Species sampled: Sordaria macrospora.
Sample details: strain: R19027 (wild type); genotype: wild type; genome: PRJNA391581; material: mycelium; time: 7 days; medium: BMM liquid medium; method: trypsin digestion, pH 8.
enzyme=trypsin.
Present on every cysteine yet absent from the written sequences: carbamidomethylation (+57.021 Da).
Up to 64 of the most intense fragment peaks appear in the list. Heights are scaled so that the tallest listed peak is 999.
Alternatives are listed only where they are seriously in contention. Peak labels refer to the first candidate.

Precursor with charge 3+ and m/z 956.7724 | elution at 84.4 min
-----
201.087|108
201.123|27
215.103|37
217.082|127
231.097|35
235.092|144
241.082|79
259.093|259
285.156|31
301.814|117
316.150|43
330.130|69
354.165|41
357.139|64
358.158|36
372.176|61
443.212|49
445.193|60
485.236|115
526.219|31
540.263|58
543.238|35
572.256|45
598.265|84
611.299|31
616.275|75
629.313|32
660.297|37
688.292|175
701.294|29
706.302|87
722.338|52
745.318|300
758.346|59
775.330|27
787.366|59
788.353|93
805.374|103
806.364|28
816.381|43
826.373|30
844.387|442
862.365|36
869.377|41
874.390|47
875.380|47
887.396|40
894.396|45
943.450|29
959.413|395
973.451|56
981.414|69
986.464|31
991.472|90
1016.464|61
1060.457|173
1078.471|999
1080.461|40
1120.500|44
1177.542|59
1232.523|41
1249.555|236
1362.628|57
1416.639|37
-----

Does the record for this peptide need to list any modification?
Modifications to report: none.

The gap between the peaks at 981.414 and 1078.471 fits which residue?
Measured gap 97.057 versus residue mass 97.053: a match to proline (P).

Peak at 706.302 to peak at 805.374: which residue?
Taking the difference yields 99.072, in agreement with valine (V), residue mass 99.068.

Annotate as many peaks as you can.
235.09: y2 +DT, 722.34: y6, 894.40: y8 +GD, 981.41: y9 +S, 1078.47: y10 +P, 1177.54: y11 +V, 259.09: b2 +EE, 372.18: b3 +I, 543.24: b5 +GN, 706.30: b6 +Y, 805.37: b7 +V, 991.47: b9 +SV, 1249.56: b11 +EE, 1362.63: b12 +L, 217.08: y2-H2O, 316.15: y3-H2O, 445.19: y4-H2O, 1060.46: y10-H2O, 745.32: y14-NH3^2, 241.08: b2-H2O, 354.17: b3-H2O, 526.22: b5-NH3, 688.29: b6-H2O, 787.37: b7-H2O, 788.35: b7-NH3, 874.39: b8-H2O, 875.38: b8-NH3, 973.45: b9-H2O, 1232.52: b11-NH3, 1416.64: b13-NH3, 231.10: a2, 201.09: internal AE, 215.10: internal VD, 285.16: internal IGN, 330.13: internal AEE, 357.14: internal PSGD, 358.16: internal VEE, 443.21: internal EELA, 485.24: internal PSGDK, 616.28: internal PSGDKM

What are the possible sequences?
1. EEIGNYVSVEELAEEVPSGDKMEVDT, 0.99

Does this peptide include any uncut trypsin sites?
1: after K21.